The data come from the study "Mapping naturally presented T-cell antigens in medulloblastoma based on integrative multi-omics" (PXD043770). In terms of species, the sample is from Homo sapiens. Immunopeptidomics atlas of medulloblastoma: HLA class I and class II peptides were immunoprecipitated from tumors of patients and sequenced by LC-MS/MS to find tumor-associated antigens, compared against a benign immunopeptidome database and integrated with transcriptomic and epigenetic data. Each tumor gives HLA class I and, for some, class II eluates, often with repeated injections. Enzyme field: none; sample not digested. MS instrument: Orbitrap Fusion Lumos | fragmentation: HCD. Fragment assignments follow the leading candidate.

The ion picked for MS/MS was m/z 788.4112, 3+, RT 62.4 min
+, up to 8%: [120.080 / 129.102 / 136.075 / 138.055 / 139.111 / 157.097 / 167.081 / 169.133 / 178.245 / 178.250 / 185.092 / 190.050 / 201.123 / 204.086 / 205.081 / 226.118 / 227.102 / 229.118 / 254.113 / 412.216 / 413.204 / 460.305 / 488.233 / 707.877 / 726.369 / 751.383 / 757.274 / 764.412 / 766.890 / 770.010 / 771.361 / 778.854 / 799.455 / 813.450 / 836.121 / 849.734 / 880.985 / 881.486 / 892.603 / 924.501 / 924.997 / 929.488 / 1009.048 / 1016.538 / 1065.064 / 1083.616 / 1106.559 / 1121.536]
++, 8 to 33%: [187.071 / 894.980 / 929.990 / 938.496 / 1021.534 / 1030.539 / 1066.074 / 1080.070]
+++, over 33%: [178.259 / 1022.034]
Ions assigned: 205.081: y_2 +EG, 488.233: y_5 +PSV, 726.369: b_6, 412.216: b_7²⁺ +P, 813.450: b_14²⁺, 894.980: b_15²⁺ +Y, 938.496: b_16²⁺ +S, 1030.539: b_18²⁺ +PS, 1080.070: b_19²⁺ +V, 187.071: y_2-H2O, 929.488: b_16-H2O²⁺, 929.990: b_16-NH3²⁺, 1021.534: b_18-H2O²⁺, 1022.034: b_18-NH3²⁺, 157.097: internal-SP-CO, 167.081: internal-SP-H2O, 185.092: internal-SP, 201.123: internal-VE-CO, 226.118: internal-PQ, 229.118: internal-VE, 413.204: internal-PSVE, 136.075: immonium Y
Suggested sequence: WSRPQAPITGYRIVYSPSVEG
ID confidence: probable, 90%
Next best: none
Precursor error: +2.0 ppm; Matched intensity: 51%; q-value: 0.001; Observed mass: 2362.212 Da